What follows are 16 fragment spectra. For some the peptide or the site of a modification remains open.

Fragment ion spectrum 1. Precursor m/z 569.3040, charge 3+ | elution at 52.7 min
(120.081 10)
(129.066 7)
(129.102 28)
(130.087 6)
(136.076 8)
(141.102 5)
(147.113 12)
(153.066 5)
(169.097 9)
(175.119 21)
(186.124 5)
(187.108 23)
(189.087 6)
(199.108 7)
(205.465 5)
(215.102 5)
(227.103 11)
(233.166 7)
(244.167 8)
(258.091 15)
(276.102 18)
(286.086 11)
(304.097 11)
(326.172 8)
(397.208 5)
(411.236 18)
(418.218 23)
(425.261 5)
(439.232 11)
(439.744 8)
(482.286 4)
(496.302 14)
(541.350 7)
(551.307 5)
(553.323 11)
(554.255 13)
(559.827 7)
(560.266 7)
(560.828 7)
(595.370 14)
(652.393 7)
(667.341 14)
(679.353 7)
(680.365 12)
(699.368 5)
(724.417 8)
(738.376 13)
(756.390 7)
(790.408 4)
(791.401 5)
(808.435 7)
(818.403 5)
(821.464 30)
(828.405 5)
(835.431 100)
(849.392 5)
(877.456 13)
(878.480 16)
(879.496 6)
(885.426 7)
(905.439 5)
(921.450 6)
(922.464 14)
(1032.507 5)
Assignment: [+57.0215]-DTGKTPVEPEVAIHR, probability 35% / DTGK[+57.0215]TPVEPEVAIHR, probability 20% / D[+57.0215]TGKTPVEPEVAIHR, probability 15%
The peaks do not settle the modification site.
Precursor neutral mass: 1704.890 Da
Assignments under the best match:
175.119	y1
425.261	y3
496.302	y4
595.370	y5
724.417	y6
821.464	y7
411.236	y7^2
560.266	b5
756.390	b7
885.426	b8
738.376	b7-H2O

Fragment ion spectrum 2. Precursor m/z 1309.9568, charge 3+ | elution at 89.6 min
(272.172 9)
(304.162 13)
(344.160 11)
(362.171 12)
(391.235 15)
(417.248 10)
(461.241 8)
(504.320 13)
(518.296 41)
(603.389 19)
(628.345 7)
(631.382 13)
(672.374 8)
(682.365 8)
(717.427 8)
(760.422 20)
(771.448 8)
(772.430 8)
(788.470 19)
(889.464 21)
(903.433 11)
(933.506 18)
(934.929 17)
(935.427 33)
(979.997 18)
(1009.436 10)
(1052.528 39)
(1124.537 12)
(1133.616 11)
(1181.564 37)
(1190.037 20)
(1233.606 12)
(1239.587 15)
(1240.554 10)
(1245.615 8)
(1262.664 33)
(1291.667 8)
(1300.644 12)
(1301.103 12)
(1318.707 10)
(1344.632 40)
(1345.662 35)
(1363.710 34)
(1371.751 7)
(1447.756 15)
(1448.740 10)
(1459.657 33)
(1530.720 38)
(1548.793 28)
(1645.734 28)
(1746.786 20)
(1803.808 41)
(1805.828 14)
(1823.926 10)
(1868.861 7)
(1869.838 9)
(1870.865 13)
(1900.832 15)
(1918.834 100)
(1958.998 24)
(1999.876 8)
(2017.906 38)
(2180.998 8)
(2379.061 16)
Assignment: ANPPPVLVNTDSLETPTYVN[+0.9840]GTDADYEYEEITLER via the M+1 peak, probability 90%
Matched intensity: 64%; From protein: Disks large homolog 1 (DLG1, Q12959); Precursor neutral mass: 3926.849 Da (M+1 peak)
Assignments:
304.162	y2
417.248	y3
518.296	y4
631.382	y5
760.422	y6
889.464	y7
1052.528	y8
1181.564	y9
1344.632	y10
1459.657	y11
1530.720	y12
1645.734	y13
1746.786	y14
1803.808	y15
1918.834	y16
2017.906	y17
1009.436	y17^2
2379.061	y20
1190.037	y20^2
1240.554	y21^2
788.470	b8
1318.707	b13
1447.756	b14
1548.793	b15
1900.832	y16-H2O
1999.876	y17-H2O
672.374	b7-NH3
771.448	b8-NH3
344.160	internal-PTY-H2O
362.171	internal-PTY
391.235	internal-PPPV
461.241	internal-PTYV
504.320	internal-PPPVL
603.389	internal-PPPVLV

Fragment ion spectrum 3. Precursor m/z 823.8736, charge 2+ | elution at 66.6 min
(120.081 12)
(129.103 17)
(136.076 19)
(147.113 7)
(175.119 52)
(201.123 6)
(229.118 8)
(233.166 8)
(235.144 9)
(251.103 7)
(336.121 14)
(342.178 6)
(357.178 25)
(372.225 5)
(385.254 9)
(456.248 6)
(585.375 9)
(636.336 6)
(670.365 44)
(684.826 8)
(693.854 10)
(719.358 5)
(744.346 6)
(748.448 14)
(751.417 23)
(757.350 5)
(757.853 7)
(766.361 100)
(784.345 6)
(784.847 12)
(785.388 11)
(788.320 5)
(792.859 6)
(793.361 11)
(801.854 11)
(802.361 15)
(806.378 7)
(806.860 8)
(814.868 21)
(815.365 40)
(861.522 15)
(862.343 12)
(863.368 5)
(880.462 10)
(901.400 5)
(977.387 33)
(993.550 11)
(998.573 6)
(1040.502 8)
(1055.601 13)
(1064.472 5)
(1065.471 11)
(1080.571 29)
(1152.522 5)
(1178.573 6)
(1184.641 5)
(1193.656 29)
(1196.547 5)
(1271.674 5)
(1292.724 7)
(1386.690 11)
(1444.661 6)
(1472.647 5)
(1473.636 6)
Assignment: DYGVYLEDSGHTLR plus a sodium ion in place of a proton (+21.982 Da), site not determined, probability 35%
Precursor neutral mass: 1645.733 Da
Assignments:
175.119	y1
670.365	y6
785.388	y7
684.826	y12^2
766.361	y13^2
336.121	b3
862.343	b7
977.387	b8
1472.647	b13
372.225	y3-NH3
757.350	y13-H2O^2
757.853	y13-NH3^2
251.103	a2
814.868	precursor-H2O^2
815.365	precursor-NH3^2
136.076	Y immonium

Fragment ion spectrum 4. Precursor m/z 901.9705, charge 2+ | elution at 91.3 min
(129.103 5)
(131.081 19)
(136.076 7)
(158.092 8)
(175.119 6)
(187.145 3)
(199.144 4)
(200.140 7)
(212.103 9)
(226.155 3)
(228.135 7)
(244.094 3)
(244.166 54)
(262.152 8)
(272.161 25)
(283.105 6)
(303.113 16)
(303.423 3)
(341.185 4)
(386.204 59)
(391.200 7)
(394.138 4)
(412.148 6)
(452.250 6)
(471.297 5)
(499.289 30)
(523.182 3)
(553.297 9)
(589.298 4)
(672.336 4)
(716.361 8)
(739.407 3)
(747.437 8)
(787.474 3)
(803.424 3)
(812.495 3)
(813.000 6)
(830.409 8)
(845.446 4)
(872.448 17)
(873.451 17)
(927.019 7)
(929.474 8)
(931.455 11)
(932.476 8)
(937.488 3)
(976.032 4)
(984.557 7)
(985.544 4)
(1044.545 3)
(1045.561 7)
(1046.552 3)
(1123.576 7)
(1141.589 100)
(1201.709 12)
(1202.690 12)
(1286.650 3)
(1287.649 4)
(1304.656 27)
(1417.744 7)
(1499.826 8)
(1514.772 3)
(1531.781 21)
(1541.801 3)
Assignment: [+57.0215]-TINLYPLTNYTFGTK, probability 65%
Precursor neutral mass: 1801.926 Da
Assignments:
452.250	y4
553.297	y5
716.361	y6
830.409	y7
931.455	y8
1044.545	y9
1141.589	y10
1304.656	y11
1417.744	y12
1531.781	y13
272.161	b2
386.204	b3
499.289	b4
129.103	y1-H2O
1123.576	y10-H2O
1286.650	y11-H2O
131.081	a1
244.166	a2
471.297	a4
200.140	internal-IN-CO
228.135	internal-IN
391.200	internal-NLY
589.298	internal-PLTNY
136.076	Y immonium
1287.649	y11-H2O+i

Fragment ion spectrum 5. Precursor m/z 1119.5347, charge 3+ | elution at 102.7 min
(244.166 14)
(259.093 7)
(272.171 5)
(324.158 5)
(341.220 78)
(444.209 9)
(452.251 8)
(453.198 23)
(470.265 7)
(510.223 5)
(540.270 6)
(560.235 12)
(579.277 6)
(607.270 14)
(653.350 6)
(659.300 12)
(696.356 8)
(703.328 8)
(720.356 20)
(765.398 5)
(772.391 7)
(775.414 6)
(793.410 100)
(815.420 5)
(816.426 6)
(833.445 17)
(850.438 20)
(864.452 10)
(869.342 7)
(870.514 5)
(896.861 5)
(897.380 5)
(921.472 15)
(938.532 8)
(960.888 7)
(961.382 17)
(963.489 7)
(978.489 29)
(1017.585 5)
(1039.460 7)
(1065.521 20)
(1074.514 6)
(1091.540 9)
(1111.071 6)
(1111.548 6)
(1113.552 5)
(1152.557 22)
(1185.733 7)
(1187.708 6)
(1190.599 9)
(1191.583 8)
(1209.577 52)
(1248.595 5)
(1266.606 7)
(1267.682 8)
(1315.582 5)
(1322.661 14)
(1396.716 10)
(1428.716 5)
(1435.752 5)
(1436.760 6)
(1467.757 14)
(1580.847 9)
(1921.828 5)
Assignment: unidentified
Precursor neutral mass: 3355.582 Da

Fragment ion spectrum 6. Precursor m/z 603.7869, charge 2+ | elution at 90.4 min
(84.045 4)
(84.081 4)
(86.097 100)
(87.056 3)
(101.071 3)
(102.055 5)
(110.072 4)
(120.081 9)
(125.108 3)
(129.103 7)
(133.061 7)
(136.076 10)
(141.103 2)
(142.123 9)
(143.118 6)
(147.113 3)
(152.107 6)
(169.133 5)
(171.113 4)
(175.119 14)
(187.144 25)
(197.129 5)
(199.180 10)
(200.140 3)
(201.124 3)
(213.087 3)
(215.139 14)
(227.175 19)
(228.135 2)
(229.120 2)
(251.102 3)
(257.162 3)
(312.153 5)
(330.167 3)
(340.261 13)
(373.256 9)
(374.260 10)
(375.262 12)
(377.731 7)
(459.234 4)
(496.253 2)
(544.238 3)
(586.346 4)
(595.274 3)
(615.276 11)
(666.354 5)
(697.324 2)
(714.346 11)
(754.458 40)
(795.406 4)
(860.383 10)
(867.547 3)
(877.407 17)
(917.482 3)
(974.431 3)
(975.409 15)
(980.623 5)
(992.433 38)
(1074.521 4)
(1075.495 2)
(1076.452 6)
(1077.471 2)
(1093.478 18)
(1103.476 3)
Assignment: LTDYVAFLEN, carrying a sodium ion in place of a proton (+21.982 Da) at an undetermined site, probability 85%
From protein: COP9 signalosome complex subunit 8 (COPS8, Q99627); Precursor neutral mass: 1205.559 Da
Assignments:
133.061	y1
544.238	y4
615.276	y5
714.346	y6
877.407	y7
992.433	y8
1093.478	y9
215.139	b2
330.167	b3
1074.521	b9
697.324	y6-NH3
860.383	y7-NH3
974.431	y8-H2O
975.409	y8-NH3
1076.452	y9-NH3
197.129	b2-H2O
312.153	b3-H2O
187.144	a2
595.274	precursor-NH3^2
143.118	internal-VA-CO
171.113	internal-VA
86.097	L/I immonium
87.056	N immonium
120.081	F immonium
136.076	Y immonium

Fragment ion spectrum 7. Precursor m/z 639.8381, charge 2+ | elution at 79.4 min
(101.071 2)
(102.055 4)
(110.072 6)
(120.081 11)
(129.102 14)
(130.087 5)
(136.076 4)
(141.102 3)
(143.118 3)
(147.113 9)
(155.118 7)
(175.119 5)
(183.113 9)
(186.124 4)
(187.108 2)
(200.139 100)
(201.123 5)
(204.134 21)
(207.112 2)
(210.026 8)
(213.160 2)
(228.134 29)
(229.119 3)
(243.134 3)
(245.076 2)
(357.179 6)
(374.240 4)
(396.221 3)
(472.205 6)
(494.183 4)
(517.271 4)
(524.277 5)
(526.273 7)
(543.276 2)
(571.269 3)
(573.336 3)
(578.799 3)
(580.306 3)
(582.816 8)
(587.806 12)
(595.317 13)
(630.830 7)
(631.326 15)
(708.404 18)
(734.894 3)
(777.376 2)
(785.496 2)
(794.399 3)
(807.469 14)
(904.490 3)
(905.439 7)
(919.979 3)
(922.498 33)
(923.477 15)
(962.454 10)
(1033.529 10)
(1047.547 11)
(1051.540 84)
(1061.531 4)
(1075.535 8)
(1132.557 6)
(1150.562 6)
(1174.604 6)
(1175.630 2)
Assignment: not identified
Precursor neutral mass: 1277.662 Da

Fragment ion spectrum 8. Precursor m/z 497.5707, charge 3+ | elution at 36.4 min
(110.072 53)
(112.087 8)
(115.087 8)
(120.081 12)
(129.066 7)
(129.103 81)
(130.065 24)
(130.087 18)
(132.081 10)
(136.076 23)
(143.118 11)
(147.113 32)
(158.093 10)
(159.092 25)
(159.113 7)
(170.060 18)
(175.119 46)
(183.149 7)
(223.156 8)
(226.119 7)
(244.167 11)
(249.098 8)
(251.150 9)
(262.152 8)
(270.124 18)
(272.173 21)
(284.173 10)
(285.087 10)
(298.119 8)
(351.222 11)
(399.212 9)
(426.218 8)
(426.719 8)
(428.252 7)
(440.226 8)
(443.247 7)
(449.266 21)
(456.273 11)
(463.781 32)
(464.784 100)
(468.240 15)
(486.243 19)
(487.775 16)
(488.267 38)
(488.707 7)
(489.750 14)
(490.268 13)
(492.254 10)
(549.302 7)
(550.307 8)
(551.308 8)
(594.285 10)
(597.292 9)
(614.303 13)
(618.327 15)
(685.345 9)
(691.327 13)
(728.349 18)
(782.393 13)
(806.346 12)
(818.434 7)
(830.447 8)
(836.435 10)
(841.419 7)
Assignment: [-18.0106]-EWSQHINGASHSR, probability 70%
Precursor neutral mass: 1489.690 Da
Assignments:
175.119	y1
262.152	y2
399.212	y3
486.243	y4
614.303	y6
728.349	y7
841.419	y8
489.750	y9^2
597.292	y11^2
298.119	b2
158.093	y1-NH3
468.240	y4-H2O
270.124	a2
110.072	H immonium
112.087	R-NH3 immonium
159.092	W immonium

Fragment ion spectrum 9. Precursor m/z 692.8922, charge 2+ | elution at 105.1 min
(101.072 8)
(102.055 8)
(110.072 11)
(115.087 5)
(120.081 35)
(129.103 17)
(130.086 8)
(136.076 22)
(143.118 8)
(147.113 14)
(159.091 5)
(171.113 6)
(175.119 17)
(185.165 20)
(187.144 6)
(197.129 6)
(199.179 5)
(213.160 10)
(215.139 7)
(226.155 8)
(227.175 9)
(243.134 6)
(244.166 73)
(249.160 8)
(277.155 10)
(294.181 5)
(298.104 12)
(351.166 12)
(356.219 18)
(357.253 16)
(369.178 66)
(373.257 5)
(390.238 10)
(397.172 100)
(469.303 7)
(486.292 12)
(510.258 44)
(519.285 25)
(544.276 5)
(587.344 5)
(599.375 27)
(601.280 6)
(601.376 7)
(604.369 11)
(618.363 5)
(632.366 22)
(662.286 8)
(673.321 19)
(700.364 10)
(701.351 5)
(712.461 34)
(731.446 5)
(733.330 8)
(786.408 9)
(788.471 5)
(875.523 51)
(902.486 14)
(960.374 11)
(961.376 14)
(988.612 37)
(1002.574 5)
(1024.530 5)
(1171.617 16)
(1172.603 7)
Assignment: [-18.0106]-EDAVLYLLEIPK, probability 75%
Precursor neutral mass: 1383.770 Da
Assignments:
147.113	y1
244.166	y2
357.253	y3
486.292	y4
599.375	y5
712.461	y6
875.523	y7
988.612	y8
298.104	b3
397.172	b4
510.258	b5
673.321	b6
786.408	b7
129.103	y1-H2O
130.086	y1-NH3
226.155	y2-H2O
369.178	a4
143.118	internal-AV-CO
171.113	internal-AV
185.165	internal-VL-CO
199.179	internal-LL-CO
213.160	internal-VL
215.139	internal-LE-CO
227.175	internal-LL
243.134	internal-LE
249.160	internal-LY-CO
277.155	internal-LY
356.219	internal-LLE
390.238	internal-LYL
469.303	internal-LLEI
519.285	internal-YLLE
102.055	E immonium
136.076	Y immonium

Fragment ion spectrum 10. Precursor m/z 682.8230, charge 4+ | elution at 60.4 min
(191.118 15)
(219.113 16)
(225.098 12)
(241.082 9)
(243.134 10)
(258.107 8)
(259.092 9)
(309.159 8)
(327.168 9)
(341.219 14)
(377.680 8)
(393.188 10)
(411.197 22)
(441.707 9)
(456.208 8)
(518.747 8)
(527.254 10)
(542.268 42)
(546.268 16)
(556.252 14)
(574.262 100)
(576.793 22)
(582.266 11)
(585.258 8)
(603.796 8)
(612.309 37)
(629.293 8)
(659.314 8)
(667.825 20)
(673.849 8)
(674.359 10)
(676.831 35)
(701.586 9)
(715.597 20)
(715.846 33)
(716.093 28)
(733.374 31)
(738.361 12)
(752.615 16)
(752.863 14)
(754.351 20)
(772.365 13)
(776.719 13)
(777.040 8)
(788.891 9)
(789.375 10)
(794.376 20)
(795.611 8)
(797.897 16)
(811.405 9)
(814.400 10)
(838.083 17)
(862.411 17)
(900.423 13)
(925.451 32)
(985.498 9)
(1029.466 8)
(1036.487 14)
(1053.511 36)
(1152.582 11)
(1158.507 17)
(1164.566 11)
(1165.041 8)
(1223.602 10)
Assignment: HSSVYPTQEELE[+57.0215]AVQNMVSHTER, probability 20% / HSSVYPTQEELEAVQNM[+57.0215]VSHTER, probability 10%
The peaks do not settle the modification site.
Precursor neutral mass: 2727.263 Da
Assignments under the best match:
542.268	y4
629.293	y5
225.098	b2
411.197	b4
574.262	b5
772.365	b7
900.423	b8
1029.466	b9
1158.507	b10
393.188	b4-H2O
556.252	b5-H2O
754.351	b7-H2O
377.680	b7-H2O^2
441.707	b8-H2O^2
546.268	a5
327.168	internal-PTQ
456.208	internal-PTQE

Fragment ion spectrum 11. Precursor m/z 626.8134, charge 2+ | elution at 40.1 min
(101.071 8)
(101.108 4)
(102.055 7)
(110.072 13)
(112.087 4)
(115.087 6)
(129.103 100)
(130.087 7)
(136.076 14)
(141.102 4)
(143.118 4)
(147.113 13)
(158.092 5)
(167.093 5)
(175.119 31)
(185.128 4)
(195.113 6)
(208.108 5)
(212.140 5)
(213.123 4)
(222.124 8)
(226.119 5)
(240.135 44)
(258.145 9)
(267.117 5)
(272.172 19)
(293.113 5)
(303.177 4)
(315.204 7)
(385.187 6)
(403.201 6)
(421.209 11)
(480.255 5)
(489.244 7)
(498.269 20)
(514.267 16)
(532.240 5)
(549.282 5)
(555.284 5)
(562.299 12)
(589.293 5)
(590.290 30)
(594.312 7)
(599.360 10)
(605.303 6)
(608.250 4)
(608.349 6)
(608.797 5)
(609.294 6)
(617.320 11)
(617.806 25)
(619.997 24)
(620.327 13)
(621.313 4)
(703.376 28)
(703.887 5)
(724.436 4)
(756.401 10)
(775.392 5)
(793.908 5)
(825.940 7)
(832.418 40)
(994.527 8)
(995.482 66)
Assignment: EKYEITE[+57.0215]QR, probability 75%
Precursor neutral mass: 1251.612 Da
Assignments:
175.119	y1
303.177	y2
489.244	y3
590.290	y4
703.376	y5
832.418	y6
995.482	y7
258.145	b2
421.209	b3
158.092	y1-NH3
240.135	b2-H2O
403.201	b3-H2O
532.240	b4-H2O
267.117	b4-NH3^2
102.055	a1
617.806	precursor-H2O^2
293.113	internal-YE
101.071	Q immonium
101.108	K immonium
112.087	R-NH3 immonium
136.076	Y immonium

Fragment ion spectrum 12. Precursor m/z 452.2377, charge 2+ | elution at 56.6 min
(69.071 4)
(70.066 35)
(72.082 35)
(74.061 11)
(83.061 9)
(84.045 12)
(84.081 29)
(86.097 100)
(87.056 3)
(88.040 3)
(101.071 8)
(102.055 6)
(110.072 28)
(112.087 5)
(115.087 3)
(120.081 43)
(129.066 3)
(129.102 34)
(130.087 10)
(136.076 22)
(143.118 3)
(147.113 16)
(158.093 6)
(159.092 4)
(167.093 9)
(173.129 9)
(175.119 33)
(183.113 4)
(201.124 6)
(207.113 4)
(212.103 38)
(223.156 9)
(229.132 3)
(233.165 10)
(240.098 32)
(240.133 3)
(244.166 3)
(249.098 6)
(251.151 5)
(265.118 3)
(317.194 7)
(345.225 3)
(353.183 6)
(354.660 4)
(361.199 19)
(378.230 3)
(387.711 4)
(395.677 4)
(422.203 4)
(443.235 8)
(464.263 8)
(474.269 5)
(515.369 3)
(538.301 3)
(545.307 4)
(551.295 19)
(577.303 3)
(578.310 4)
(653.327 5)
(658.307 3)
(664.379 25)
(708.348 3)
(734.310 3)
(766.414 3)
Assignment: QE[-18.0106]LSFAAR, probability 90%
Matched intensity: 49%; From protein: Fatty acid synthase (FASN, P49327); Precursor neutral mass: 902.461 Da
Assignments:
175.119	y1
317.194	y3
464.263	y4
551.295	y5
664.379	y6
240.098	b2
353.183	b3
158.093	y1-NH3
229.132	y2-NH3
422.203	b4-H2O
101.071	a1
212.103	a2
443.235	precursor-H2O^2
173.129	internal-LS-CO
183.113	internal-LS-H2O
201.124	internal-LS
84.045	Q-NH3 immonium
86.097	L/I immonium
112.087	R-NH3 immonium
120.081	F immonium

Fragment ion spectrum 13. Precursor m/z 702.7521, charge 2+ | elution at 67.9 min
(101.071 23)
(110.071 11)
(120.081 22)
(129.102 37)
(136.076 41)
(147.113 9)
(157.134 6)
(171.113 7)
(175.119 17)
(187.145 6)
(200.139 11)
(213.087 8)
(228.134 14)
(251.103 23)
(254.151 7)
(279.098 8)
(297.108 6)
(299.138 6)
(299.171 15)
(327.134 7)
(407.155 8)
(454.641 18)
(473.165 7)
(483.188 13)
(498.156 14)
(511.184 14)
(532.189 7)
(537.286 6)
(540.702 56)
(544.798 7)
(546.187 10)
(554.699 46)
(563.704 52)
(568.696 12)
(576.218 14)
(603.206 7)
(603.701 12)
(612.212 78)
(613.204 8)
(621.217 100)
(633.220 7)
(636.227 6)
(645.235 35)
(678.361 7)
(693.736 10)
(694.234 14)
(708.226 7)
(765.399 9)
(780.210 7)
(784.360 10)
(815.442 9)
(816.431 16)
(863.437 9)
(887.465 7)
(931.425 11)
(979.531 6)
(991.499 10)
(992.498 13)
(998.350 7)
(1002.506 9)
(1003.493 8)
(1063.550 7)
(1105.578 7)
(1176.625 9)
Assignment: DYQYSDQGIDY and a calcium ion in place of two protons (+37.947 Da), position not fixed by the fragments, probability 25%
Precursor neutral mass: 1403.490 Da
Assignments:
297.108	y2
998.350	y8
279.098	b2
407.155	b3
251.103	a2
693.736	precursor-H2O^2
694.234	precursor-NH3^2
101.071	Q immonium
136.076	Y immonium

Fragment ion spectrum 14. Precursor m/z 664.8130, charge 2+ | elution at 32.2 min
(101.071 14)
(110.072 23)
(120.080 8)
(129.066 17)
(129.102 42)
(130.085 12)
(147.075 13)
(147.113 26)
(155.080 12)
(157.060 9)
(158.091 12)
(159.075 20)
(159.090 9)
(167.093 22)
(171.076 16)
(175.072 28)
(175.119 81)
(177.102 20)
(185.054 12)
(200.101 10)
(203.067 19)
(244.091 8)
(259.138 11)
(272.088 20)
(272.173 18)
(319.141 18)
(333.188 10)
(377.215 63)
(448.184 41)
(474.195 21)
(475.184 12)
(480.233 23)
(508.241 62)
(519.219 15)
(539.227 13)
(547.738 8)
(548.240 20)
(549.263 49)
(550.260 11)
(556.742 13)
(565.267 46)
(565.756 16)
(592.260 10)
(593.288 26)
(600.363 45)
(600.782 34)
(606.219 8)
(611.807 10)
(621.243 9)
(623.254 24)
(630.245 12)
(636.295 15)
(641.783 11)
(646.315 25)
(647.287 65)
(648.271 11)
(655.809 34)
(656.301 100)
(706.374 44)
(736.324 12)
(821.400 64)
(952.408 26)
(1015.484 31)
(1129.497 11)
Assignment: GAANH[+57.0215]DLTDTTR, probability 75%
Precursor neutral mass: 1327.611 Da
Assignments:
175.119	y1
377.215	y3
593.288	y5
706.374	y6
821.400	y7
1015.484	y8
508.241	y8^2
565.267	y9^2
600.782	y10^2
636.295	y11^2
129.066	b2
200.101	b3
623.254	b6
736.324	b7
952.408	b9
158.091	y1-NH3
259.138	y2-NH3
556.742	y9-NH3^2
592.260	y10-NH3^2
606.219	b6-NH3
101.071	a2
655.809	precursor-H2O^2
656.301	precursor-NH3^2
110.072	H immonium

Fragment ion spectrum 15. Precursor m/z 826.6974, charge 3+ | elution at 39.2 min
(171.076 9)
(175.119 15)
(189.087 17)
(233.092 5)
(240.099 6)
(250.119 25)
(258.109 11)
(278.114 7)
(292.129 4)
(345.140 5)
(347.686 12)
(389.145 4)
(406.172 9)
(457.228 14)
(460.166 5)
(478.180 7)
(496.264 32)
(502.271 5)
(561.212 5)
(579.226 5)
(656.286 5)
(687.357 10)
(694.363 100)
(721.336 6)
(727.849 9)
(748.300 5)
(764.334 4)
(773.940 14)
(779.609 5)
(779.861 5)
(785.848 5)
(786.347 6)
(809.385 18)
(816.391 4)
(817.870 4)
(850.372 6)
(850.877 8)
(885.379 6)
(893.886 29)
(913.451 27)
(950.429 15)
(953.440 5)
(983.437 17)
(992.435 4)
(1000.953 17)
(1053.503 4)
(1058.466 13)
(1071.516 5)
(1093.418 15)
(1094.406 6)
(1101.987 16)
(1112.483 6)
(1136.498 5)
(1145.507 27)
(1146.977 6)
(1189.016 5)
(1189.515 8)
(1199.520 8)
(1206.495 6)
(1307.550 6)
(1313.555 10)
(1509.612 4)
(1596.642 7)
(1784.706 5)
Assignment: TSSSDTLSEEKNSEC[+71.0371]DPTPSHR, probability 90%
Matched intensity: 66%; From protein: Fanconi anemia group D2 protein (FANCD2, Q9BXW9); Precursor neutral mass: 2477.070 Da
Assignments:
175.119	y1
496.264	y4
694.363	y6
347.686	y6^2
809.385	y7
983.437	y8
1112.483	y9
1199.520	y10
1313.555	y11
721.336	y12^2
785.848	y13^2
850.372	y14^2
893.886	y15^2
950.429	y16^2
1000.953	y17^2
1058.466	y18^2
1101.987	y19^2
1145.507	y20^2
1189.016	y21^2
189.087	b2
478.180	b5
579.226	b6
1784.706	b16
885.379	y15-NH3^2
992.435	y17-NH3^2
1136.498	y20-H2O^2
171.076	b2-H2O
258.109	b3-H2O
345.140	b4-H2O
460.166	b5-H2O
561.212	b6-H2O
786.347	y13^2+i
850.877	y14^2+i
1189.515	y21^2+i

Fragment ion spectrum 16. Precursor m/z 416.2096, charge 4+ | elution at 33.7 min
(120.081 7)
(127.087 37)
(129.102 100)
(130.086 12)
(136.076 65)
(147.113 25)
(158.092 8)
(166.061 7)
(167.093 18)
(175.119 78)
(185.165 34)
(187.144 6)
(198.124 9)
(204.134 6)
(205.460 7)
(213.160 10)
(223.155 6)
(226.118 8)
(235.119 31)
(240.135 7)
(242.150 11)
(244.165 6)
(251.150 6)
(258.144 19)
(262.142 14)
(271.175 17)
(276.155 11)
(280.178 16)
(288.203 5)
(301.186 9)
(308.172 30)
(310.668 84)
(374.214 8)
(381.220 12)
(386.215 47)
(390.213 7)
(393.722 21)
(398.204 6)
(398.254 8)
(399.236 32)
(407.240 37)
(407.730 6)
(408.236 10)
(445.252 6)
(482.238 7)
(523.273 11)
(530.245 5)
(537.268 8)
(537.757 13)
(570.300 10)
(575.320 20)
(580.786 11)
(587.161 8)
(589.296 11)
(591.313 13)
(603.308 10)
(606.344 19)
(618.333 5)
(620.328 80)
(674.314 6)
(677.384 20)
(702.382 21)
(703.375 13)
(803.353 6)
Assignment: [+57.0215]-HLVYESDKNKDEK, probability 55% / H[+57.0215]LVYESDKNKDEK, probability 15%
The peaks do not settle the modification site.
Precursor neutral mass: 1660.809 Da
Assignments under the best match:
147.113	y1
276.155	y2
482.238	y8^2
308.172	b2
407.240	b3
570.300	b4
129.102	y1-H2O
130.086	y1-NH3
258.144	y2-H2O
537.757	y9-H2O^2
167.093	a1
280.178	a2
136.076	Y immonium

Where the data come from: Taxonomy: Homo sapiens. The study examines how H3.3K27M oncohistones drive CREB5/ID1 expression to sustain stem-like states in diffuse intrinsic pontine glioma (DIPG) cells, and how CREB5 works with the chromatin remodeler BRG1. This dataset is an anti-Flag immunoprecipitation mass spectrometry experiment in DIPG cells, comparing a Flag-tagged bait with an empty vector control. Proteolytic enzyme: trypsin. Recorded with HCD fragmentation (instrument: Q Exactive HF).